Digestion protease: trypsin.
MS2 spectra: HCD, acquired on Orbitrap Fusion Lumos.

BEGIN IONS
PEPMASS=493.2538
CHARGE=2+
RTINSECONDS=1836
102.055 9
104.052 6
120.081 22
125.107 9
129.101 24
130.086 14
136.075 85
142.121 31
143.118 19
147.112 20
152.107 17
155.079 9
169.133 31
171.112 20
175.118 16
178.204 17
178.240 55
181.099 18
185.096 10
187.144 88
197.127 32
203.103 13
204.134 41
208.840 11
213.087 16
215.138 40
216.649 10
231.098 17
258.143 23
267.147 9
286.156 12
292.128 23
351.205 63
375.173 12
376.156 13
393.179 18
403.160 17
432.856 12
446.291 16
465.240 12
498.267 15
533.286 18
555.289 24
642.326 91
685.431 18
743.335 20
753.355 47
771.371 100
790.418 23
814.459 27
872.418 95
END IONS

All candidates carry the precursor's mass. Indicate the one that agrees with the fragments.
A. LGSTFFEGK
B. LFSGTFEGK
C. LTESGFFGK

C, i.e. LTESGFFGK. The b and y ion matches total 5 for A, 3 for B and 9 for C.

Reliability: 0.99
Peak annotations:
y7	771.371
y8	872.418
y6	642.326
a2	187.144
y3	351.205
y7-18	753.355
y2	204.134
b2	215.138
b2-18	197.127
y1-18	129.101
y5	555.289
SGF internal	292.128
imm(F)	120.081
y1	147.112
TE internal	231.098
TE-18 internal	213.087
y4	498.267
y1-17	130.086
TE-28 internal	203.103
imm(E)	102.055